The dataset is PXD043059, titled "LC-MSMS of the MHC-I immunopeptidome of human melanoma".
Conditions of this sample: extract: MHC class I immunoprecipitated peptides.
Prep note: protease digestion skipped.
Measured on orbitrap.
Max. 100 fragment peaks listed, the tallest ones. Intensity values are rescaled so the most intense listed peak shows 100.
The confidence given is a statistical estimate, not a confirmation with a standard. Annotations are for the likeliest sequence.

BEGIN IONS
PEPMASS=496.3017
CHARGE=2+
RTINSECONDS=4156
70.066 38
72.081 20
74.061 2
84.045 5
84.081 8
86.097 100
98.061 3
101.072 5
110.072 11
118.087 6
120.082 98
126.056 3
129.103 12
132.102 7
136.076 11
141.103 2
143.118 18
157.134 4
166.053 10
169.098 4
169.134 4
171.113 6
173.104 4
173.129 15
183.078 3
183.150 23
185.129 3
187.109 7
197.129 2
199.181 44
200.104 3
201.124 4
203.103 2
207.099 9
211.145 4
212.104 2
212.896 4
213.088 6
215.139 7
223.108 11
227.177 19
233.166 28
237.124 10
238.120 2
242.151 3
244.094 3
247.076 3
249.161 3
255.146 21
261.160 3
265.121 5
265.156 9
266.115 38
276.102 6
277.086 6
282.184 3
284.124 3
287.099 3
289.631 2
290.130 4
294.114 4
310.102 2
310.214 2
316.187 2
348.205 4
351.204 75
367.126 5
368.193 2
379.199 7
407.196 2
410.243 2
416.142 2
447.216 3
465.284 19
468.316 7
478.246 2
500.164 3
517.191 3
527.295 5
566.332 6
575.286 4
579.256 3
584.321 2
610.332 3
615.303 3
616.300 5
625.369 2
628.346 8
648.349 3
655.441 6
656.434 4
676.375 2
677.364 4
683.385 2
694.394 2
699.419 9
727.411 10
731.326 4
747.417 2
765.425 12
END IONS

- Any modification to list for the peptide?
  No modifications to list.

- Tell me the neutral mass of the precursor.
  First m/z − 1.00728, then × 2: 990.589 Da.

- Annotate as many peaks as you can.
  70.066 [imm. P], 72.081 [imm. V], 74.061 [imm. T], 84.045 [imm. Q-NH3], 86.097 [imm. L/I], 101.072 [imm. Q], 110.072 [imm. H], 118.087 [y1], 199.181 [a2], 227.177 [b2], 255.146 [y2], 348.205 [int PLH], 465.284 [y4], 566.332 [y5], 676.375 [y6-H2O], 677.364 [y6-NH3], 694.394 [y6], 747.417 [y7-H2O], 765.425 [y7]

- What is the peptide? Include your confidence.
  1. LLAQTPLHV (99%)

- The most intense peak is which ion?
  The peak at m/z 86.097 is the ion imm. L/I, which here means the immonium ion of leucine or isoleucine.

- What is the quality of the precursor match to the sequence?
  The m/z should be 496.3004 in theory, so the error is +2.7 ppm.